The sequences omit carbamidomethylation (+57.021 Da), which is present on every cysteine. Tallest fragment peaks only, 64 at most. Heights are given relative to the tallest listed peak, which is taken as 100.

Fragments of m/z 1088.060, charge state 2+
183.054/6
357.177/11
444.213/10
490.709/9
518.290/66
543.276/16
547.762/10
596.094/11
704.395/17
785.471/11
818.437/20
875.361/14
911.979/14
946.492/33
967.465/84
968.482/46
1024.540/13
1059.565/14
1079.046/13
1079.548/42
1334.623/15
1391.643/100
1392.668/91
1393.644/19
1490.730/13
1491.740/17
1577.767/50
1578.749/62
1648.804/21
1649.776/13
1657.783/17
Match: KLPTSASVGCDIQNSVGSNIK
Probability correct: 99%
Modifications: only the fixed ones
Chemical formula: C90H155N27O33S
Calculated mass: 2174.1001 Da
Share of listed intensity explained: 61%
Assignments:
183.054/6 "n/a"
357.177/11 "internal-DIQ"
444.213/10 "n/a"
490.709/9 "n/a"
518.290/66 "y5"
543.276/16 "internal-PTSASV"
547.762/10 "n/a"
596.094/11 "n/a"
704.395/17 "y7"
785.471/11 "n/a"
818.437/20 "y8"
875.361/14 "n/a"
911.979/14 "n/a"
946.492/33 "y9"
967.465/84 "y19++"
968.482/46 "n/a"
1024.540/13 "n/a"
1059.565/14 "y10"
1079.046/13 "p-H2O++"
1079.548/42 "p-NH3++"
1334.623/15 "y12"
1391.643/100 "y13"
1392.668/91 "n/a"
1393.644/19 "n/a"
1490.730/13 "y14"
1491.740/17 "y14 13C"
1577.767/50 "y15"
1578.749/62 "n/a"
1648.804/21 "y16"
1649.776/13 "n/a"
1657.783/17 "n/a"

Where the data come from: In terms of species, the sample is from Homo sapiens. Experimental condition: strain: U2OS; treatment: untreated; time: 0 h; extract: His10-SUMO-2 conjugate purification (denaturing). Proteins were subjected to digestion with trypsin. The peptide ions were fragmented by HCD.